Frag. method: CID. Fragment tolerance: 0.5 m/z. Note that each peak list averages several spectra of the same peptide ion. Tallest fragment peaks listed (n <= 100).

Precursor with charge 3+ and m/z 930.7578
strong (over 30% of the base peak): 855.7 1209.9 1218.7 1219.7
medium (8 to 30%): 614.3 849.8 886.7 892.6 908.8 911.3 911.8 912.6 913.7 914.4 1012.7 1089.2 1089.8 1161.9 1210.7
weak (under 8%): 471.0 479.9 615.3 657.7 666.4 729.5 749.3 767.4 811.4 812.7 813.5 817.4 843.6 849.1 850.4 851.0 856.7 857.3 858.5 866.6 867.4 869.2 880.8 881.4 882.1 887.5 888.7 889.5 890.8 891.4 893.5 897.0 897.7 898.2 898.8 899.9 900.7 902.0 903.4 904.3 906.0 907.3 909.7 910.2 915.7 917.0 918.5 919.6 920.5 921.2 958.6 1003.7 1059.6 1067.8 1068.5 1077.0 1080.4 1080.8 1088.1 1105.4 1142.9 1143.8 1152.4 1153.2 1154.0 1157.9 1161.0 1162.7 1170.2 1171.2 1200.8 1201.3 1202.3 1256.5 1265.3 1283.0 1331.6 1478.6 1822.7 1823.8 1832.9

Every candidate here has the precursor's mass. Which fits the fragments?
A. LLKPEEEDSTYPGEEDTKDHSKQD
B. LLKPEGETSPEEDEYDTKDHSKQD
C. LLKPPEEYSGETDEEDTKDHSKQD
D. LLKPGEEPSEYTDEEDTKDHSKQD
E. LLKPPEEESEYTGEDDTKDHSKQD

Select D (LLKPGEEPSEYTDEEDTKDHSKQD).

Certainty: near certain
Annotated peaks:
ion	m/z
y5	614.3
y5 M+1	615.3
b7	767.4
y22+++ or y14++	855.7
y7	857.3
b23+++	886.7
y15-H2O++	911.3
b16++	917.0
y15++	920.5
y17++	1012.7
y18++	1077.0
b19++	1089.2
y20++	1170.2
y21-H2O++ or y21-NH3++	1209.9
y21++	1218.7
y11	1331.6
b16	1832.9